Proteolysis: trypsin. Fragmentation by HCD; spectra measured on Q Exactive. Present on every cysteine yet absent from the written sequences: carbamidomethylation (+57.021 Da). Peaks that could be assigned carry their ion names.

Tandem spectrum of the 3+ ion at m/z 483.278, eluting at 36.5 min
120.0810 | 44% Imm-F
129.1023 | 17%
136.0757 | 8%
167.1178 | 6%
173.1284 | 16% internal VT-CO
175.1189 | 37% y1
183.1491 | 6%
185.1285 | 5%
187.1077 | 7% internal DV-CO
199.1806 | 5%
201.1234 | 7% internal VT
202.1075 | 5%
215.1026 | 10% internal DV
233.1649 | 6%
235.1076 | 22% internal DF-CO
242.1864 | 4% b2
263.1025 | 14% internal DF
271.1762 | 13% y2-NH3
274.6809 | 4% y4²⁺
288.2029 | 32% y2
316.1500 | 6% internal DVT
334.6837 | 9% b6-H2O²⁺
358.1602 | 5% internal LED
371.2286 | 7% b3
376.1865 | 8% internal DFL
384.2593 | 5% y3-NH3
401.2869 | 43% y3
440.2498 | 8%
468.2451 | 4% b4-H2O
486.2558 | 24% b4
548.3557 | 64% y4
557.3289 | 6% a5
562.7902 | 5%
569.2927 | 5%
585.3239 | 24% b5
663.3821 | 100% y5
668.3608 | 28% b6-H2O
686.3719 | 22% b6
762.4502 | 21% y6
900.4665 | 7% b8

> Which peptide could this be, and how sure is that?
  KLEDVTVDFLIR: 0.99

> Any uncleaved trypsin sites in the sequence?
Cleavage was missed after K1, for a total of 1.

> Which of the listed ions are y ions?
y1, y2, y3, y4, y5 and y6.

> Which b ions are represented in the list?
b2, b3, b4, b5, b6 and b8.

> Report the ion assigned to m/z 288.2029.
What appears at m/z 288.2029 is y2, namely the last 2 residues (IR), charge 1+.